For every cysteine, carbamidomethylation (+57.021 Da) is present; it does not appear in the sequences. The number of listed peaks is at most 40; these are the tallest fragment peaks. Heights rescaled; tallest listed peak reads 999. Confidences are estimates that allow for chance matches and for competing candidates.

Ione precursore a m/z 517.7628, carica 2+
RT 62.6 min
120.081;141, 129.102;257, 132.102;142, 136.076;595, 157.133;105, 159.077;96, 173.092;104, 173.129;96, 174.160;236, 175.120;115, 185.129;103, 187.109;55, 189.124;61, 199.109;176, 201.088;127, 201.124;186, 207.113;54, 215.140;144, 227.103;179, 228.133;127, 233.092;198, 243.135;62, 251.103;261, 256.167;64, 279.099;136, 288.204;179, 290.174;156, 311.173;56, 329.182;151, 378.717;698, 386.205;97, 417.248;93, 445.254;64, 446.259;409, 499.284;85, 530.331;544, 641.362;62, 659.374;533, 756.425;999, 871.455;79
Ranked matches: {"YDPELELR": "99%"}
Mods: none
Molecular formula: C46H71N11O16
Calculated mass: 1033.5080 Da
Matched intensity: 61%
Cleavages seen: 7 of 7
Protein match: Transgelin (tagln, A0A8M9QHD6)
Protein positions: 29-36
Taxon: Danio rerio
Order taken from the database: none
Peak annotations: 136.076 -> Imm-Y, 175.120 -> y1, 199.109 -> int(PE-CO), 215.140 -> int(EL-CO), 227.103 -> int(PE), 243.135 -> int(EL), 251.103 -> a2, 279.099 -> b2, 288.204 -> y2, 378.717 -> y6++, 417.248 -> y3, 530.331 -> y4, 641.362 -> y5-H2O, 659.374 -> y5, 756.425 -> y6, 871.455 -> y7

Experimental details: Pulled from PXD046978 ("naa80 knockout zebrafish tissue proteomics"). Source species: Danio rerio. Tissue lysis in NP-40 buffer, reduction/alkylation, protein aggregation capture on magnetic beads, trypsin/LysC digestion, C18 desalting; nanoLC 50 cm C18, 195 min gradient, Orbitrap Exploris 480 DDA Top15 HCD. Sample details: material: gut; genotype: wild type. The digest was prepared with trypsin. MS/MS on Orbitrap Exploris 480, fragmentation by HCD.